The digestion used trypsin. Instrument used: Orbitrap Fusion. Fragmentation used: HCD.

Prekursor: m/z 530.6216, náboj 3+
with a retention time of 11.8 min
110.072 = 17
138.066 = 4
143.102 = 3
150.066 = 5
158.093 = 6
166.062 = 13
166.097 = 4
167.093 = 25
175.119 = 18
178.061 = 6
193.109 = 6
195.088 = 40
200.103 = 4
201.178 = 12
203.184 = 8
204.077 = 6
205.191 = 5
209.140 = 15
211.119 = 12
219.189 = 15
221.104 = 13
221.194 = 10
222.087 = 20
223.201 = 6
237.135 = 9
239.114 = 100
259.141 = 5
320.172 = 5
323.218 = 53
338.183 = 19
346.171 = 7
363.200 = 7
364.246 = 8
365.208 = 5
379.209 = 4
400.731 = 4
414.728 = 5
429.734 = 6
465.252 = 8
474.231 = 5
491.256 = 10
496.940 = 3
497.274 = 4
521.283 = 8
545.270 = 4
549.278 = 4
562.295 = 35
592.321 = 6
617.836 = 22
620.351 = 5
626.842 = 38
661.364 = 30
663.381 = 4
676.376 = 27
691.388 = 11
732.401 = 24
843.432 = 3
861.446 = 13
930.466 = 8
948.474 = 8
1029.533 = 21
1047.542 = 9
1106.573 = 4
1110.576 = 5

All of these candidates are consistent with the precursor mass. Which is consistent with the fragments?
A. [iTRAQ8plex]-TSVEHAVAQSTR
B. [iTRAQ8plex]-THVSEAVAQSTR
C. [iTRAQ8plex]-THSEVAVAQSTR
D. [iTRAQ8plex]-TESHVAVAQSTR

Chosen: B ([iTRAQ8plex]-THVSEAVAQSTR). Matched ions (b and y): 9 for A, 11 for B, 9 for C and 8 for D.

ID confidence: 99%
Peak assignments:
110.072	H immonium
158.093	y1-NH3+
175.119	y1+
259.141	y2-NH3+
346.171	y3-NH3+
363.200	y3+
429.734	b5++
465.252	b6++
474.231	y4-NH3+
491.256	y4+
545.270	y5-NH3+
562.295	y5+
661.364	y6+
732.401	y7+
843.432	y8-H2O+
861.446	y8+
930.466	y9-H2O+
948.474	y9+
1029.533	y10-H2O+
1047.542	y10+